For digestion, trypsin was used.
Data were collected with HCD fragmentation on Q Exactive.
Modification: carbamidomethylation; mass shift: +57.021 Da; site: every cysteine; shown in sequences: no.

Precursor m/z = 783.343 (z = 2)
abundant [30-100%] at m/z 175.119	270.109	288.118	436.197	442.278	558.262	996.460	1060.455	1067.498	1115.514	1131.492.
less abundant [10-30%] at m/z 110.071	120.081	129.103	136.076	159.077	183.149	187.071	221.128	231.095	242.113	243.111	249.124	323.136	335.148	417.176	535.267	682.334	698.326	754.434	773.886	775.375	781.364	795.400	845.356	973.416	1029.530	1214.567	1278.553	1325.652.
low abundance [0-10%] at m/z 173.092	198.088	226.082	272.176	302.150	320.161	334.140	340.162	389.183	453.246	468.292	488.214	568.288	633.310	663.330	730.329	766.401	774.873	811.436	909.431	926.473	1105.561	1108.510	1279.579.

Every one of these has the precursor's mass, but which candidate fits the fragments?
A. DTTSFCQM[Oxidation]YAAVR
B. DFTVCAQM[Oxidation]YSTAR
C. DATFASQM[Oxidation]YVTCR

Candidate C: DATFASQM[Oxidation]YVTCR. Count the b and y ions that match: 1 for A, 1 for B and 12 for C.

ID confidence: very high
Assigned peaks:
* 120.081 = imm. F
* 136.076 = imm. Y
* 159.077 = a(2)
* 173.092 = int(AT)
* 175.119 = y(1)
* 187.071 = b(2)
* 221.128 = int(TF-CO)
* 249.124 = int(TF)
* 270.109 = b(3)-H2O
* 288.118 = b(3)
* 302.150 = int(ATF-H2O)
* 320.161 = int(ATF)
* 335.148 = y(2)
* 417.176 = b(4)-H2O
* 436.197 = y(3)
* 488.214 = b(5)-H2O
* 535.267 = y(4)
* 698.326 = y(5)
* 781.364 = y(6)-CH4SO
* 845.356 = y(6)
* 973.416 = y(7)
* 996.460 = y(8)-CH4SO
* 1060.455 = y(8)
* 1067.498 = y(9)-CH4SO
* 1131.492 = y(9)
* 1214.567 = y(10)-CH4SO
* 1278.553 = y(10)